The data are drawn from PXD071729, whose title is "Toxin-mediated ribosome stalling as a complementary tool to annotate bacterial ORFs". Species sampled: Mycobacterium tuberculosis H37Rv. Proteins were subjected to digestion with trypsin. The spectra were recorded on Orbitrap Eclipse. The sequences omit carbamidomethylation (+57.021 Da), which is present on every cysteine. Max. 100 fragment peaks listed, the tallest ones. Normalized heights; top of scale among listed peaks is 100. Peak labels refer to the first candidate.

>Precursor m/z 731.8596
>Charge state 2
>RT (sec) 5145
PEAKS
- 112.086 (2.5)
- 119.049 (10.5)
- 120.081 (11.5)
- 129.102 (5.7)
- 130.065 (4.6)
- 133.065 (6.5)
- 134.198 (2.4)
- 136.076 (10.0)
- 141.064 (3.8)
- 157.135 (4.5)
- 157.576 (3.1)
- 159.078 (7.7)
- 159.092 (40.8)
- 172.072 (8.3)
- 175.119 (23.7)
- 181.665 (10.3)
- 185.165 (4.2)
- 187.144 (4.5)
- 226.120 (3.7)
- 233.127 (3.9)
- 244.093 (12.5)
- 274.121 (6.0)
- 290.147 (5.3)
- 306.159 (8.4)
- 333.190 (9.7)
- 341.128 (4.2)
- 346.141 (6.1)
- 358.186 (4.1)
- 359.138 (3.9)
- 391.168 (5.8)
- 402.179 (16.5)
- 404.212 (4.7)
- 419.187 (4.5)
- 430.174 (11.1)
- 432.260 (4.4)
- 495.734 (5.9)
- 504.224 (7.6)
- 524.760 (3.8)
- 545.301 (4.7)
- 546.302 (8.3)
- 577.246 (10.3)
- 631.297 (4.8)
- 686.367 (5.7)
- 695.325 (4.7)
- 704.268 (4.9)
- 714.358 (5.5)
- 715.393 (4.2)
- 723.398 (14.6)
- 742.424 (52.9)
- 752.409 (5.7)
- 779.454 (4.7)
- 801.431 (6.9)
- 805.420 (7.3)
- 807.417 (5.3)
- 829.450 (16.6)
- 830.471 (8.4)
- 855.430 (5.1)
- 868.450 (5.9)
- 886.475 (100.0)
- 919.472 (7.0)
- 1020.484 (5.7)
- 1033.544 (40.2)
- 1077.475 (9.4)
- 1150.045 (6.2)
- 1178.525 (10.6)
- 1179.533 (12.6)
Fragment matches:
y1: 175.119
y3: 333.190
y4: 432.260
y5: 546.302
y7: 742.424
y8: 829.450
y9: 886.475
y10: 1033.544
b3: 244.093
b4: 430.174
b5: 577.246
a4: 402.179
internal-AS: 159.078
internal-GDW: 359.138
imm(R-17): 112.086
imm(F): 120.081
imm(W): 159.092
Putative peptide: AGDWFGSPVNVASR [very strong, 99%]
Modified residues: none | Backbone bonds with an ion: 9 of 13 | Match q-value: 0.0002 | Measured neutral mass: 1461.705 Da | Order not fixed by the main ion series: A1-D3, P8-V9, A12-S13